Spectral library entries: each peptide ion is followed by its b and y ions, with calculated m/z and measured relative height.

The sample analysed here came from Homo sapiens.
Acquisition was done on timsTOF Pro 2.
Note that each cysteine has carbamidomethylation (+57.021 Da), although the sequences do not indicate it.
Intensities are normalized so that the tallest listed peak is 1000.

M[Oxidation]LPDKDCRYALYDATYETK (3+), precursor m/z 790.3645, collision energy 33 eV
1111.990 242 b18++
1103.526 167 y9
1061.466 512 b17++
1054.983 357 y17++
948.943 306 y15++
915.413 194 b15++
876.359 234 b7
827.383 401 y13++
827.378 286 y7
716.328 333 b6
712.351 310 y6
248.160 1000 y2

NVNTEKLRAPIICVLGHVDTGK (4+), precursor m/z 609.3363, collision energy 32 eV
1408.762 354 y13
1085.541 332 y10
1054.088 489 y19++
1026.569 556 b9
1003.564 500 y18++
958.530 579 b17++
939.043 646 y17++
925.510 376 y9
890.001 590 b16++
874.996 590 y16++
861.490 287 b15++
826.442 1000 y8
804.948 522 b14++
755.414 545 b13++
713.358 978 y7
704.884 483 y13++
675.399 702 b12++
656.358 500 y12++
656.336 590 y6
618.857 365 b11++
599.816 792 y11++
543.274 758 y10++
519.277 382 y5
420.209 562 y4
413.725 674 y8++
357.182 893 y7++
328.162 522 b3
305.182 601 y3
214.119 56 b2

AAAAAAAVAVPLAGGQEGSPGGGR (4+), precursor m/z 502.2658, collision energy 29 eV
515.239 86 y12++
498.267 339 b7
443.236 290 y5
427.230 1000 b6
356.193 391 b5
285.156 365 b4
214.119 622 b3

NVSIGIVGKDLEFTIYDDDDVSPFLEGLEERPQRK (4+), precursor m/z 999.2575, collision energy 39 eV
1372.747 304 b13
1311.638 283 y22++
1261.114 641 y21++
1225.679 440 b12
1204.572 592 y20++
1123.040 1000 y19++
1065.527 462 y18++
1008.013 516 y17++
990.502 886 b18++
950.500 462 y16++
932.988 397 b17++
875.475 549 b16++
799.936 451 y13++
793.943 495 b15++
740.430 397 b8
737.401 859 b14++
686.877 489 b13++
684.426 228 y5
683.409 761 b7
677.875 543 y11++
613.343 652 b12++
584.340 136 b6
556.812 609 y9++
471.256 565 b5

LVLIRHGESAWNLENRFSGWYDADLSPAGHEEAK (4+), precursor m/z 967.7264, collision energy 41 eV
1568.705 470 y28++
1515.746 235 b26++
1472.230 303 b25++
1415.688 273 b24++
1358.175 291 b23++
1322.656 496 b22++
1265.143 226 b21++
1246.578 453 y22++
1224.585 308 y12
1183.611 560 b20++
1153.548 184 y11
1125.514 393 y20++
1076.621 329 b10
1038.521 350 y10
925.437 1000 y9
844.881 620 y15++
838.405 769 y8
809.939 393 b14++
751.842 397 y14++
745.417 449 b13++
741.353 539 y7
732.488 427 b6
688.875 675 b12++
670.315 534 y6
670.310 474 y13++
631.854 483 b11++
613.294 282 y5
612.796 397 y12++
577.278 564 y11++
519.764 38 y10++
463.222 940 y9++
419.706 585 y8++

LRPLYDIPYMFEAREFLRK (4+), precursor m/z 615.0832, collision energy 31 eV
1326.699 10 y10
1131.620 25 b9
919.547 33 y7
907.967 44 y14++
871.504 23 b7
850.453 35 y13++
793.911 66 y12++
758.420 1000 b6
745.385 340 y11++
692.409 43 y5
663.853 135 y10++
643.393 126 b5
598.333 59 y9++
563.366 34 y4
524.799 37 y8++
484.782 41 b8++
480.329 153 b4
460.277 49 y7++
436.255 73 b7++
379.713 84 b6++
367.245 45 b3
270.192 32 b2

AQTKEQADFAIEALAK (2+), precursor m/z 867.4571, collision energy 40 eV
1305.668 819 y12
1203.600 490 b11
1176.626 497 y11
1048.567 490 y10
1019.479 255 b9
977.530 242 y9
872.411 282 b8
862.503 819 y8
757.384 611 b7
686.347 510 b6
644.398 497 y6
558.288 188 b5
531.314 570 y5
429.246 705 b4
402.271 1000 y4
331.234 631 y3

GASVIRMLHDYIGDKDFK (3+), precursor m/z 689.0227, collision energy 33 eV
1237.585 267 y10
1100.526 209 y9
1080.562 651 b10
985.499 546 y8
969.001 558 y16++
886.443 1000 b16++
875.951 140 y14++
828.930 814 b15++
828.476 610 b8
822.436 826 y7
764.882 884 b14++
715.392 419 b7
709.352 436 y6
707.369 610 b13++
678.858 494 b12++
652.330 52 y5
622.316 610 b11++
619.296 471 y10++
584.352 826 b6
540.785 738 b10++
537.303 314 y4
409.208 453 y3
355.179 558 y6++
294.181 494 y2

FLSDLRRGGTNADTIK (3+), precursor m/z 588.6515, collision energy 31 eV
1032.543 406 y10
1002.548 492 b9
888.505 498 b7
876.442 269 y9
819.421 386 y8
809.421 508 b15++
808.939 376 y15++
762.399 416 y7
752.879 797 b14++
752.397 411 y14++
708.881 411 y13++
702.355 1000 b13++
651.368 559 y12++
644.841 710 b12++
609.323 51 b11++
547.309 437 y5
476.271 665 y4
463.219 903 b4
444.756 416 b7++
361.245 452 y3
260.197 477 y2